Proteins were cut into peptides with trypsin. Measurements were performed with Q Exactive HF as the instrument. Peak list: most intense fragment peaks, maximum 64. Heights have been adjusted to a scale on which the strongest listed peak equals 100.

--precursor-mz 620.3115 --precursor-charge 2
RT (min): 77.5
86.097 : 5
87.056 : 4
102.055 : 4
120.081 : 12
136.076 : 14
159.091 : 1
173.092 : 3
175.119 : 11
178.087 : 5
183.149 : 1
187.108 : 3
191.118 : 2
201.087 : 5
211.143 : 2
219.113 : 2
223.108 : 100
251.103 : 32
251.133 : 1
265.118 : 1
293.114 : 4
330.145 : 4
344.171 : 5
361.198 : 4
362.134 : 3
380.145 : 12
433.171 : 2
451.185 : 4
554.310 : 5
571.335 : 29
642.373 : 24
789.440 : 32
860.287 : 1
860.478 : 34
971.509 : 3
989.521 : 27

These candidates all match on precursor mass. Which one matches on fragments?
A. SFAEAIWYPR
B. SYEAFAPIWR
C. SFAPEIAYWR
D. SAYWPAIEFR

Best fit: B
b and y ion matches: 1 for A, 10 for B, 2 for C and 1 for D.

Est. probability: 99%
Assignments: 86.097 Imm-L/I | 102.055 Imm-E | 120.081 Imm-F | 136.076 Imm-Y | 159.091 Imm-W | 173.092 int(EA-CO) | 175.119 y1 | 183.149 int(PI-CO) | 191.118 int(AF-CO) | 201.087 int(EA) | 211.143 int(PI) | 219.113 int(AF) | 223.108 a2 | 251.103 b2 | 265.118 int(YE-CO) | 293.114 int(YE) | 344.171 y2-NH3 | 361.198 y2 | 362.134 b3-H2O | 380.145 b3 | 433.171 b4-H2O | 451.185 b4 | 554.310 y4-NH3 | 571.335 y4 | 642.373 y5 | 789.440 y6 | 860.478 y7 | 971.509 y8-H2O | 989.521 y8